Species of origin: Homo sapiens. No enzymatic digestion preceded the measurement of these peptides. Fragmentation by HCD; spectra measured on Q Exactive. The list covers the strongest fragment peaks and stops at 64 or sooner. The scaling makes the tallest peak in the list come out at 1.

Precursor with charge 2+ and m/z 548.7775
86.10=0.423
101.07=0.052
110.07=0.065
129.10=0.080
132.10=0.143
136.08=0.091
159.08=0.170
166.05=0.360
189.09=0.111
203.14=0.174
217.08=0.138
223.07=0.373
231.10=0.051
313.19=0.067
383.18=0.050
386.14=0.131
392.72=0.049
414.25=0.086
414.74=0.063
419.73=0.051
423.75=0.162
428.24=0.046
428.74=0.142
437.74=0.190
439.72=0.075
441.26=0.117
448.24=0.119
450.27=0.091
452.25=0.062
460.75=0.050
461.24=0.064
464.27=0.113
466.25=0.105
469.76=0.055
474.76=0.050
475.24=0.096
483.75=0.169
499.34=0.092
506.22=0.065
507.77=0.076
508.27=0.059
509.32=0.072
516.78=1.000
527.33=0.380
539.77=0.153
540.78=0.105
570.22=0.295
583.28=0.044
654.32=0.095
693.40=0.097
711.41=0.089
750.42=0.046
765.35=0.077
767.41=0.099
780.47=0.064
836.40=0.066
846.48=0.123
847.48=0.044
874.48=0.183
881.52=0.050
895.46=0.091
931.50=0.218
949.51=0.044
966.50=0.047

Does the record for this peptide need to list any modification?
Yep: oxidation on M9.

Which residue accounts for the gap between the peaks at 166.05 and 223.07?
Taking the difference yields 57.02, in agreement with glycine (G), residue mass 57.02.

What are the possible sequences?
REKLPSYGM(+15.99)
Estimated probability: 0.99
Also possible: -

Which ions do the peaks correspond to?
* 86.10 = imm L/I
* 136.08 = imm Y
* 159.08 = y2-64
* 166.05 = y1
* 223.07 = y2
* 386.14 = y3
* 414.25 = b3
* 428.74 = b7-18^2
* 437.74 = b7^2
* 461.24 = int. LPSY
* 466.25 = b8^2
* 499.34 = a4
* 506.22 = y5-64
* 509.32 = b4-18
* 516.78 = p-64^2
* 527.33 = b4
* 539.77 = p-18^2
* 570.22 = y5
* 693.40 = b6-18
* 711.41 = b6
* 846.48 = a7
* 874.48 = b7
* 931.50 = b8
Probably co-isolated: SETHKAIQAL/2 at m/z 549.30, with y1 132.10, y2 203.14, b2 217.08, b5 583.28, b6 654.32, b7 767.41, y7 780.47, y8 881.52, b8 895.46, b9 966.50